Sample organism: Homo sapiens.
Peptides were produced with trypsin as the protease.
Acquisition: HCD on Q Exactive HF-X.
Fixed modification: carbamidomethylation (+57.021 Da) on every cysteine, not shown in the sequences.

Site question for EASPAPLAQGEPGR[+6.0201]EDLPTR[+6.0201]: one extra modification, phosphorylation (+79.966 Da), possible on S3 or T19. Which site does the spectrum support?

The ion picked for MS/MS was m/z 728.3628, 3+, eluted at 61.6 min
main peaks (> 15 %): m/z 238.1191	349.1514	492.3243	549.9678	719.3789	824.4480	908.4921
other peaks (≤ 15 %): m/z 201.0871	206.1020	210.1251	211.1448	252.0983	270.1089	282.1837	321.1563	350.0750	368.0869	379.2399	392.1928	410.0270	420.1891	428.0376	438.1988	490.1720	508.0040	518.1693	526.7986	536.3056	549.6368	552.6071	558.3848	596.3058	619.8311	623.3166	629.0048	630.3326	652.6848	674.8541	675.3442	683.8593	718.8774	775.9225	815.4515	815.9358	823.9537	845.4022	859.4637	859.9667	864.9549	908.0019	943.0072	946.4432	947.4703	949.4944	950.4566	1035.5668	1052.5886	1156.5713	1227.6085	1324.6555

S3 fits y4 at 492.3243, y15(2+) at 824.4480 and y17(2+) at 908.4921; the alternative, T19, fails to. The answer is S3, corresponding to EAS[+79.9663]PAPLAQGEPGR[+6.0201]EDLPTR[+6.0201].

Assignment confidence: good, 90%
What each peak is: 824.45: y15(2+); 719.38: y13(2+); 492.32: y4; 908.49: y17(2+); 859.97: y16(2+); 526.80: y9(2+); 619.83: y11(2+); 683.86: y12(2+); 775.92: y14(2+); 815.94: y15-NH3(2+); 211.14: internal PL; 1052.59: y9; 368.09: b3; 943.01: y18-H3PO4(2+); 518.17: b5-H2O; 596.31: internal PLAQGE; 350.08: b3-H2O; 379.24: y3; 1035.57: y9-NH3; 282.18: y2; 675.34: b14-H3PO4(2+); 438.20: b5-H3PO4; 270.11: b3-H3PO4; 201.09: b2; 674.85: y12-H2O(2+)